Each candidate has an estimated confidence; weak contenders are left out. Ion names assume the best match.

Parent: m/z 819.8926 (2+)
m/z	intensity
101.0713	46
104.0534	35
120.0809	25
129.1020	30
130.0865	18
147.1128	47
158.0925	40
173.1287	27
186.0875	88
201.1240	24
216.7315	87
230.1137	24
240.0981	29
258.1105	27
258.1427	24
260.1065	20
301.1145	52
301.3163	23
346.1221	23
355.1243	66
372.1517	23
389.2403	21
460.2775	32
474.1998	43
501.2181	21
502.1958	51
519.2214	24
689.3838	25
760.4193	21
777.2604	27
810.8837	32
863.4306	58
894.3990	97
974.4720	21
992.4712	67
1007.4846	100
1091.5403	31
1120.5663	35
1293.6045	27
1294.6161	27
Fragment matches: y1 +K (147.1128) | y9 (894.3990) | y10 +L (1007.4846) | y11 +I (1120.5663) | b2 +QE (258.1105) | b3 +N (372.1517) | b4 +F (519.2214) | y1-H2O (129.1020) | y1-NH3 (130.0865) | b2-H2O (240.0981) | b3-NH3 (355.1243) | b4-NH3 (502.1958) | a1 (101.0713) | a2 (230.1137) | parent-H2O 2+ (810.8837) | int LGS (258.1427) | imm. F (120.0809)
Top hit: QENFILGSCGTDQVK - strong
Mods: none | Chemical formula: C69H111N19O25S | Share of listed intensity explained: 45% | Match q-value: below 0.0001 | Source protein: Protein rogdi homolog (Rogdi, Q3TDK6) | Protein positions: 58-72 | Species: Mus musculus | Precursor neutral mass: 1637.771 Da | Order not fixed by the main ion series: Q1-E2, G7-V14

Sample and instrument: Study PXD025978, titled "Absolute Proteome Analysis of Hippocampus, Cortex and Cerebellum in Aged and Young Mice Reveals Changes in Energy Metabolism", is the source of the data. The sample was sourced from Mus musculus. Experimental condition: strain: C57BL/10J; extract: SDS lysate, MED FASP LysC and trypsin digest. Proteolytic enzyme: trypsin. Precursors were fragmented using HCD; instrument: Q Exactive HF.